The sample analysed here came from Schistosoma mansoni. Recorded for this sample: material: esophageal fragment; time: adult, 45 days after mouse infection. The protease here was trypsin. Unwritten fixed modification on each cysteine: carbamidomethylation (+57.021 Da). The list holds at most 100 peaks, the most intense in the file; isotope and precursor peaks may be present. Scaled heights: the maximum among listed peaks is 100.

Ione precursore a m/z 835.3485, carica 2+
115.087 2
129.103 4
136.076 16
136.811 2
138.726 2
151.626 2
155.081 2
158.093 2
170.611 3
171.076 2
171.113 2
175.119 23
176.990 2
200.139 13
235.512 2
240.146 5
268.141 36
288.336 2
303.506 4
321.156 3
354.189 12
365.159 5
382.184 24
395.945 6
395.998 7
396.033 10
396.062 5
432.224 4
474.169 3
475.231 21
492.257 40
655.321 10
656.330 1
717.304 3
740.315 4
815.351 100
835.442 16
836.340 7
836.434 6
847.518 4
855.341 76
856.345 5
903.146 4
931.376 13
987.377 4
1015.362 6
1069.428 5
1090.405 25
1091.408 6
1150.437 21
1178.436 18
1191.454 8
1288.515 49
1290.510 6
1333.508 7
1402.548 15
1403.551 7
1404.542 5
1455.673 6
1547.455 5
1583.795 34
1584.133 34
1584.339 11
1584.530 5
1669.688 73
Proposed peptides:
  [Gln->pyro-Glu]-QRNPTCDCYPGYR (prob. 99%)
Modified residues: cyclisation to pyroglutamate on the N-terminus
Formula: C69H100N22O23S2
Calculated mass: 1668.6773 Da
Mass error: +3.1 ppm
Matched intensity: 71%
Cleavages seen: 9 of 12
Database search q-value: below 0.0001
Neutral mass: 1668.682 Da
Assignments:
175.119,y1
492.257,y4
655.321,y5
815.351,y6
1090.405,y8
1191.454,y9
1288.515,y10
1402.548,y11
268.141,b2
382.184,b3
740.315,b6
855.341,b7
1178.436,b9
158.093,y1-17
321.156,y2-17
475.231,y4-17
365.159,b3-17
240.146,a2
354.189,a3
1150.437,a9
1669.688,p
155.081,internal PG
474.169,internal PTCD
136.076,imm. Y
656.330,y5 isotope
856.345,b7 isotope
1091.408,y8 isotope
1403.551,y11 isotope
1404.542,y11 2nd isotope